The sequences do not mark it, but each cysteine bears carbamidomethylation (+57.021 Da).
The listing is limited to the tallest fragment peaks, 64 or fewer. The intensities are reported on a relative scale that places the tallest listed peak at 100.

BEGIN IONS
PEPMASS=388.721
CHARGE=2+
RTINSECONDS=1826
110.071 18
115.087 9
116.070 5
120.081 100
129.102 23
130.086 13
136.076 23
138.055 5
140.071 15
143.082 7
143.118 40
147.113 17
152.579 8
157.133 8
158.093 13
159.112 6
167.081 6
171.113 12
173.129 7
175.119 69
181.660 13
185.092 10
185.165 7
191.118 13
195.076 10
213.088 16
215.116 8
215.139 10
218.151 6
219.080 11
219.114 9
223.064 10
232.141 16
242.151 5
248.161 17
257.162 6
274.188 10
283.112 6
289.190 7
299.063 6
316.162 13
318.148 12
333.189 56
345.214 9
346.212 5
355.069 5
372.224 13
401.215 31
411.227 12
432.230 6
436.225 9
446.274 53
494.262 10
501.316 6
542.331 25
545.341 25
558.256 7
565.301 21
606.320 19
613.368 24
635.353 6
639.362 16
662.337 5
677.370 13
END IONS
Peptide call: VAGIM[Oxidation]AAK, 90%
PTMs: oxidation on M5 | Molecular formula: C33H61N9O10S | Calculated mass: 775.4262 Da | Bonds covered: 6 of 7 | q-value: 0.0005 | Species: Mycobacterium tuberculosis | Stretches of unproven order: G3-I4
Annotated peaks:
147.11  y1
218.15  y2
289.19  y3
436.23  y4
606.32  y6
677.37  y7
171.11  b2
129.10  y1-H2O
130.09  y1-NH3
372.22  y4-CH4SO
542.33  y6-CH4SO
613.37  y7-CH4SO
143.12  a2

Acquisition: Material from Mycobacterium tuberculosis H37Rv was analysed. Proteolysis: trypsin. The peptides were measured on Orbitrap Eclipse.